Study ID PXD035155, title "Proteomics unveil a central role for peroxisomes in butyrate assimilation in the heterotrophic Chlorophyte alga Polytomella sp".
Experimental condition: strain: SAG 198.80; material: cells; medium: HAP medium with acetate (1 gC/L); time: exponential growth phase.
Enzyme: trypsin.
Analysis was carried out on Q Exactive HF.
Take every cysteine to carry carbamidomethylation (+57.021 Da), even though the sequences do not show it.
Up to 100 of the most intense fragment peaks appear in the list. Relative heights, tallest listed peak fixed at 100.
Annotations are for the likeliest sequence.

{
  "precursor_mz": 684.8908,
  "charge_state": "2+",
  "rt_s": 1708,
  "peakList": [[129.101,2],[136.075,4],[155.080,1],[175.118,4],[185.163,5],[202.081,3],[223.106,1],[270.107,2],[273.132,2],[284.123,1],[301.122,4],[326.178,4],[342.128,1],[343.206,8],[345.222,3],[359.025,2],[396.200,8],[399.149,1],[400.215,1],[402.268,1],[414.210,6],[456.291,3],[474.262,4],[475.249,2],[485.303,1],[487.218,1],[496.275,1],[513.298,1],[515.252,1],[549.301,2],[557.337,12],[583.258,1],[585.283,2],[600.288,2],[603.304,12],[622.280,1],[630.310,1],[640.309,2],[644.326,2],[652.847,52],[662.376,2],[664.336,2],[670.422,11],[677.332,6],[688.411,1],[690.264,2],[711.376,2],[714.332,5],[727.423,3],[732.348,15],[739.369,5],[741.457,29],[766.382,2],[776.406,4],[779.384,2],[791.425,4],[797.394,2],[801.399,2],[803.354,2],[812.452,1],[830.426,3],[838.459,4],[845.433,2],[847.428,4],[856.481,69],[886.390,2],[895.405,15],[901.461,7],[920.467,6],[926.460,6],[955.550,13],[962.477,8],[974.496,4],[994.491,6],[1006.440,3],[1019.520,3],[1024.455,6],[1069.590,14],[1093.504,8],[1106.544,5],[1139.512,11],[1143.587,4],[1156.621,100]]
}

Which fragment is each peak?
{"y1": 175.118, "y3": 343.206, "y4": 456.291, "y5": 557.337, "y6": 670.422, "y7": 741.457, "y8": 856.481, "y9": 955.550, "y10": 1069.590, "y11": 1156.621, "b5": 513.298, "b8": 812.452, "y3-NH3": 326.178, "b5-NH3": 496.275, "a2": 185.163, "a5": 485.303, "int SN": 202.081, "int VSNV": 400.215}

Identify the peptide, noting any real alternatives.
IVSNVDALTIPAR 99%
Likely interfering peptide: QASYEEIM(ox)AALK (2+, m/z 685.33): y4 402.268, y5 549.301, y7 791.425, y8 920.467